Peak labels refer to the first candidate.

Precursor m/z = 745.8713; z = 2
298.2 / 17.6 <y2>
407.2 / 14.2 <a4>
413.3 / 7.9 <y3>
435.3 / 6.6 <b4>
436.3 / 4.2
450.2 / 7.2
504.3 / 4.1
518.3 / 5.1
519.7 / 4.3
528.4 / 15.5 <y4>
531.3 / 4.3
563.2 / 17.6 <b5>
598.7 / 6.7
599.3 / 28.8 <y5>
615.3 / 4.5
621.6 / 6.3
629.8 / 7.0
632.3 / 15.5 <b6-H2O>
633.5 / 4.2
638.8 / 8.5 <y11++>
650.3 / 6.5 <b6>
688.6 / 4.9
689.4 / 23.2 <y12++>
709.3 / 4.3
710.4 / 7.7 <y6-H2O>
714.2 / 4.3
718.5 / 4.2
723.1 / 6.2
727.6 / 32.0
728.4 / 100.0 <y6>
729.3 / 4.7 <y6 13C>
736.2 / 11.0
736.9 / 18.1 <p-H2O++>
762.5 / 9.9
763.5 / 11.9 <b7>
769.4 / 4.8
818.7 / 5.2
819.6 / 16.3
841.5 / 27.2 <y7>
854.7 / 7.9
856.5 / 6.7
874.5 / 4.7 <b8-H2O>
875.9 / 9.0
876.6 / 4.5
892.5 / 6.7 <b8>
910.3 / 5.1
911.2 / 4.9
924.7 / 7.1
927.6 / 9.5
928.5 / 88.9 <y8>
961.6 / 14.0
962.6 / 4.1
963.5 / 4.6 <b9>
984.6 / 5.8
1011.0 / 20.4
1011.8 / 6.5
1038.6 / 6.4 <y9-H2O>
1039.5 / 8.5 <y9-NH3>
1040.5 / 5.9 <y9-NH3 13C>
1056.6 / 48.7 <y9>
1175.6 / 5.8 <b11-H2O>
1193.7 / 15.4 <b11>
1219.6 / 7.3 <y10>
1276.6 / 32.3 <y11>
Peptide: ITGYQSIEADDIR[+10.0083] (confident)
Formula: C57[13C]6H101N13[15N]4O24
Monoisotopic mass: 1489.7288 Da
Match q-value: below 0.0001
Source protein: Putative formate dehydrogenase SAV2309 (SAV2309, Q931G2)
Neutral mass: 1489.728 Da
Order not shown by the fragments: I12-R13

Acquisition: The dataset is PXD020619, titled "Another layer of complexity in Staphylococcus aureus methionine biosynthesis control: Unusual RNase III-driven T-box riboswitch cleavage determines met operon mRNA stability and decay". The sample under study is from Staphylococcus aureus subsp. aureus str. Newman. The digestion used trypsin. Dissociation method: CID. MS2 resolution: low (0.5 m/z tolerance).